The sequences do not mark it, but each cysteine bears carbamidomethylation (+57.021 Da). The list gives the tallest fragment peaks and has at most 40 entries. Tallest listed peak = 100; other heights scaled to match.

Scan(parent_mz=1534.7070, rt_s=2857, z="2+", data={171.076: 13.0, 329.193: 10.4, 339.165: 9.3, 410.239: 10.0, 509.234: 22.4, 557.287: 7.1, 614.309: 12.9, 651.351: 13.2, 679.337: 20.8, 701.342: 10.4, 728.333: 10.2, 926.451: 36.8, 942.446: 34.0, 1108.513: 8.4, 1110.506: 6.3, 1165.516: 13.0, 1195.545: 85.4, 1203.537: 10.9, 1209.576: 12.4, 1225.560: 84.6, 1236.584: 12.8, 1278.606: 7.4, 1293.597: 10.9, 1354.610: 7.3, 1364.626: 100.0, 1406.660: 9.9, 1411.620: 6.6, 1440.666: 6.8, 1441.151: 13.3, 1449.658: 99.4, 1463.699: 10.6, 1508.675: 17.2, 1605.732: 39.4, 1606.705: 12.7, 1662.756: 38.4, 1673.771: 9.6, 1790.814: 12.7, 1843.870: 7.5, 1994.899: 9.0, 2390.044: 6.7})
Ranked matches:
  GLP[Oxidation]GPP[Oxidation]GAP[Oxidation]GPQGFQGPPGEPGEP[Oxidation]GASGPMGPR	45%
  GLP[Oxidation]GP[Oxidation]PGAP[Oxidation]GPQGFQGPPGEP[Oxidation]GEPGASGPMGPR	25%
The fragments leave the site open.
Observed mass: 3067.399 Da
Peak identities for the first candidate: 171.076 [internal-P[Oxidation]G] | 329.193 [y3] | 339.165 [internal-PP[Oxidation]GA] | 509.234 [internal-P[Oxidation]GPP[Oxidation]GA] | 557.287 [y5] | 614.309 [y6] | 679.337 [b8] | 701.342 [y7] | 942.446 [y10] | 1110.506 [y23²⁺] | 1195.545 [y25²⁺] | 1225.560 [y13] | 1278.606 [b14] | 1354.610 [y14] | 1364.626 [y29²⁺] | 1406.660 [b15] | 1411.620 [y15] | 1440.666 [y31-H2O²⁺] | 1441.151 [y31-NH3²⁺] | 1449.658 [y31²⁺] | 1463.699 [b16] | 1508.675 [y16] | 1605.732 [y17] | 1662.756 [y18] | 1790.814 [y19] | 1843.870 [b20] | 1994.899 [y21] | 2390.044 [y25]

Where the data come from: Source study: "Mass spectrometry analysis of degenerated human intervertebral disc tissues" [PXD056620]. In terms of species, the sample is from Homo sapiens. FFPE sections lysed in SDS/TEAB, sonicated, S-Trap trypsin digestion, R3 desalting; nanoLC (UltiMate 3000) on Q Exactive HF Orbitrap, DDA, label-free. Experimental condition: material: intervertebral disc; clinical group: degenerative disc disease. Digestion was done with trypsin. Instrument: Q Exactive HF, HCD.